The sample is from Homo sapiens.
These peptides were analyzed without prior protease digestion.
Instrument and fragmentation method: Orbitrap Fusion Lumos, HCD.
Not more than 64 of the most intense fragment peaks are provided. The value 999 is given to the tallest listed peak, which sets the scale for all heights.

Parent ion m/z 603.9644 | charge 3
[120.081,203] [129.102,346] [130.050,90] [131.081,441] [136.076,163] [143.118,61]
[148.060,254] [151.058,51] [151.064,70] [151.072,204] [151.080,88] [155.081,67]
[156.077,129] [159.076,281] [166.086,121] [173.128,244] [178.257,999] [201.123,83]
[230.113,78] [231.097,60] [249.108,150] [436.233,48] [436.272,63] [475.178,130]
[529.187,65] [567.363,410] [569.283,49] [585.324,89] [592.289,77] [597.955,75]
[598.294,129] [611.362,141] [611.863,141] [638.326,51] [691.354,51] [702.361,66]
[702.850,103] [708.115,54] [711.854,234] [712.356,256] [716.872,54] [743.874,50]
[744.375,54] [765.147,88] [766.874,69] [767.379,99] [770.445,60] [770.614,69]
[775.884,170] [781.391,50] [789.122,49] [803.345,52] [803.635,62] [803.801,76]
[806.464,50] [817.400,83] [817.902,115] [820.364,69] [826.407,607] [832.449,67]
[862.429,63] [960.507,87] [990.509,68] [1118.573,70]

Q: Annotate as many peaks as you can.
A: 148.060 is y1+ | 249.108 is y2+ | 820.364 is y7+ | 638.326 is y10++ | 711.854 is y11++ | 775.884 is y12++ | 826.407 is y13++ | 159.076 is b2+ | 691.354 is b6+ | 990.509 is b8+ | 1118.573 is b9+ | 716.872 is b12++ | 781.391 is b13++ | 130.050 is y1-H2O+ | 231.097 is y2-H2O+ | 803.345 is y7-NH3+ | 702.850 is y11-H2O++ | 766.874 is y12-H2O++ | 817.400 is y13-H2O++ | 131.081 is a2+ | 597.955 is p-H2O+++ | 230.113 is internal TQ | 120.081 is immonium F | 598.294 is p-H2O+++ isotope | 712.356 is y11++ isotope | 767.379 is y12-H2O++ isotope | 817.902 is y13-H2O++ isotope

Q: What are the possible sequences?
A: SATQFRWIQKGEETE - 99%